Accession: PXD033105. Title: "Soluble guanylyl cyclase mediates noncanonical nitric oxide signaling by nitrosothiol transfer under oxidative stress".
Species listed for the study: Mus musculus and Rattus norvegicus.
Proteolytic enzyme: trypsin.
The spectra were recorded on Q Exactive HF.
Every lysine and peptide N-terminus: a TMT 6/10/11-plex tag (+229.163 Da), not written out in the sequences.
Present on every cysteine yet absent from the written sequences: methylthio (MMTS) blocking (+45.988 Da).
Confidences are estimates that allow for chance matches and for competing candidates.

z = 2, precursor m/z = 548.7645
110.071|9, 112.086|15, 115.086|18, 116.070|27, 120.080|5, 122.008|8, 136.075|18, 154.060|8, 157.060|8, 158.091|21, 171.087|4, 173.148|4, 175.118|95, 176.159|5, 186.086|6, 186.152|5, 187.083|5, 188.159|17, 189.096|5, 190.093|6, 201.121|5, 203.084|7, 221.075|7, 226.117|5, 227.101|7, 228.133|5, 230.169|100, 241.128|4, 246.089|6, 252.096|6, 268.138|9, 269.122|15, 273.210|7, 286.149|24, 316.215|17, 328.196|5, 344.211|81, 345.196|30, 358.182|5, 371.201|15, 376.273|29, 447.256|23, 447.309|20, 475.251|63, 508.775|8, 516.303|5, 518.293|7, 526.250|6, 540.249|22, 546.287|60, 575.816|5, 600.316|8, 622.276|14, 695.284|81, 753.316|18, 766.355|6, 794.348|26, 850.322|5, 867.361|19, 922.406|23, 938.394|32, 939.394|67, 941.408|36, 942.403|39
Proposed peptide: NMACVQR (99%)
Mods: only the fixed ones
Formula: C40[13C]4H78N13[15N]O12S3
Monoisotopic mass: 1095.5190 Da
Matched intensity: 56%
Precursor neutral mass: 1095.514 Da
Order taken from the database: none
Ions assigned:
230.169  tag ion
175.118  y1+
695.284  b4+
344.211  b1+
475.251  b2+
546.287  b3+
794.348  b5+
286.149  y2-NH3+
922.406  b6+
447.256  a2+
540.249  parent-NH3++
158.091  y1-NH3+
753.316  y6+
316.215  a1+
112.086  Imm-R-NH3
622.276  y5+
203.084  int MA
518.293  a3+
766.355  a5+
228.133  int VQ